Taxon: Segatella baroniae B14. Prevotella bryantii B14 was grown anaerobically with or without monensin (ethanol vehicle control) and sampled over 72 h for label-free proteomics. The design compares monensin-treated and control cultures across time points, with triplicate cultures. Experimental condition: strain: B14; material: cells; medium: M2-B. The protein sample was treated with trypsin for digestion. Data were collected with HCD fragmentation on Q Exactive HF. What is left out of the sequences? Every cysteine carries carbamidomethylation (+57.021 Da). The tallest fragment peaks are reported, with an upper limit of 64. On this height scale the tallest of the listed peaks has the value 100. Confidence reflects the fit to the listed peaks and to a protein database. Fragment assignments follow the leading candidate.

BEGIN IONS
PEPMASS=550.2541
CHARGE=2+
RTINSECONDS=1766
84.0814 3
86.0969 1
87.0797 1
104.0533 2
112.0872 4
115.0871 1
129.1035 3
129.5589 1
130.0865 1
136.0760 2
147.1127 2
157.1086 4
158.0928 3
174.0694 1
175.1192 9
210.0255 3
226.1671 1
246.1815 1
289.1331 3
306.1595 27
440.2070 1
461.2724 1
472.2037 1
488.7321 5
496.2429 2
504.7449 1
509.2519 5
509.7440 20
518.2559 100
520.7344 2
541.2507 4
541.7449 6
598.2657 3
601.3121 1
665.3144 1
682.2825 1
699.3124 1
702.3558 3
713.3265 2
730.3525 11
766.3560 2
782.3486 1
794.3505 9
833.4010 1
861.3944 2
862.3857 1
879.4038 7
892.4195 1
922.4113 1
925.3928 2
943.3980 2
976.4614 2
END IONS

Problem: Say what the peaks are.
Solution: Imm-M at 104.0533, Imm-R-NH3 at 112.0872, Imm-Y at 136.0760, y1-H2O at 157.1086, y1-NH3 at 158.0928, y1 at 175.1192, a2 at 226.1671, y2-NH3 at 289.1331, y2 at 306.1595, y7-CH4SO^2+ at 440.2070, y7^2+ at 472.2037, precursor-CH4SO^2+ at 518.2559, precursor-H2O^2+ at 541.2507, precursor-NH3^2+ at 541.7449, y4 at 598.2657, b5-CH4SO at 601.3121, b5 at 665.3144, y5-NH3 at 682.2825, y5 at 699.3124, b6-CH4SO at 730.3525, a6 at 766.3560, y6-CH4SO at 782.3486, b6 at 794.3505, b7-CH4SO at 861.3944, y7-CH4SO at 879.4038, b7 at 925.3928, y7 at 943.3980

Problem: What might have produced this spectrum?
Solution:
1. RPM[+15.9949]TYEMR (confidence 99%)

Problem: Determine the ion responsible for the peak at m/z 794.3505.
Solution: The ion b6 gives the peak at m/z 794.3505; it corresponds to the first 6 residues (RPMTYE), charge 1+.

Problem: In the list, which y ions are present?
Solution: y1, y2, y4, y5 and y7.

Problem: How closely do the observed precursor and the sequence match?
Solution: Error -1.3 ppm vs. calculated m/z 550.2548.